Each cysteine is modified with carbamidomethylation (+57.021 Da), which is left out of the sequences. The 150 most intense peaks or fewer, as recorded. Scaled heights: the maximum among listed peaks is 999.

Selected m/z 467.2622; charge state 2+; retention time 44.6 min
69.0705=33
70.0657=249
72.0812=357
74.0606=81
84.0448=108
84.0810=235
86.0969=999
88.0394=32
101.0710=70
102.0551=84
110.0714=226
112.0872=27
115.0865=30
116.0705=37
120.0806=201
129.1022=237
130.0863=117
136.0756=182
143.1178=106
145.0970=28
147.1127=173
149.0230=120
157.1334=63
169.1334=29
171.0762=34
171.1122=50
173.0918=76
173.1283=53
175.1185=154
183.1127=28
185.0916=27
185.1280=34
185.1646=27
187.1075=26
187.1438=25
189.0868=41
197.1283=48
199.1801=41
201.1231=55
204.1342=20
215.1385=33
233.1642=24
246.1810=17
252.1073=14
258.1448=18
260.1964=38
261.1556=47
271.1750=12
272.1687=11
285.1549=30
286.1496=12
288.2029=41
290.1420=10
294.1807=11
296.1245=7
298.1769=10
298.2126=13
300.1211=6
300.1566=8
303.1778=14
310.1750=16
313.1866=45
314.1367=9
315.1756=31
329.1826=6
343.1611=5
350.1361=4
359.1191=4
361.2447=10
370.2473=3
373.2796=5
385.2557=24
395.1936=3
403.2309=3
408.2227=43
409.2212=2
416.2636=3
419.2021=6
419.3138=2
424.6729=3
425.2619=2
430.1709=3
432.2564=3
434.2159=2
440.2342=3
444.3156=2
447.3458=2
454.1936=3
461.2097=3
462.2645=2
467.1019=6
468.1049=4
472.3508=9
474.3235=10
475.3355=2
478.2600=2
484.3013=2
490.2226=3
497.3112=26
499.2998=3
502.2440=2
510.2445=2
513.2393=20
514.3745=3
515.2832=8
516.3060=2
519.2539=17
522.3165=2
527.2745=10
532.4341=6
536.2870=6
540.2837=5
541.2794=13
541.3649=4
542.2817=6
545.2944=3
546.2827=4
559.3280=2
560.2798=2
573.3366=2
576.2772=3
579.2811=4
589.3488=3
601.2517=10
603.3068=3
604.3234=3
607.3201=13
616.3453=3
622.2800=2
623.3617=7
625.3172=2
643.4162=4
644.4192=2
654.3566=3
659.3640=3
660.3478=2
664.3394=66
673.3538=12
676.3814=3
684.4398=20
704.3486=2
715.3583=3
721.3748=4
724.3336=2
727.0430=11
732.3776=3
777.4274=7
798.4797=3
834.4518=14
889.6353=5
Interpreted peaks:
147.1127,y1
204.1342,y2
261.1556,y3
408.2227,y4
536.2870,y5
607.3201,y6
664.3394,y7
777.4274,y8
834.4518,y9
130.0863,y1-NH3
187.1075,y2-NH3
519.2539,y5-NH3
129.1022,a2
143.1178,int. GI-CO
171.1122,int. GI
72.0812,immonium V
84.0448,immonium Q-NH3
84.0810,immonium K-NH3
86.0969,immonium L/I
101.0710,immonium Q
120.0806,immonium F
Interpretation: VGIGAQFGGK 0.99
PTMs: none; Theoretical neutral mass: 932.5080 Da; Precursor error: +2.0 ppm; Share of listed intensity explained: 52%; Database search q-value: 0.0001; Neutral mass: 932.510 Da; Order not fixed by the main ion series: none

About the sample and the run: The sample is from Schistosoma mansoni. Digest: trypsin.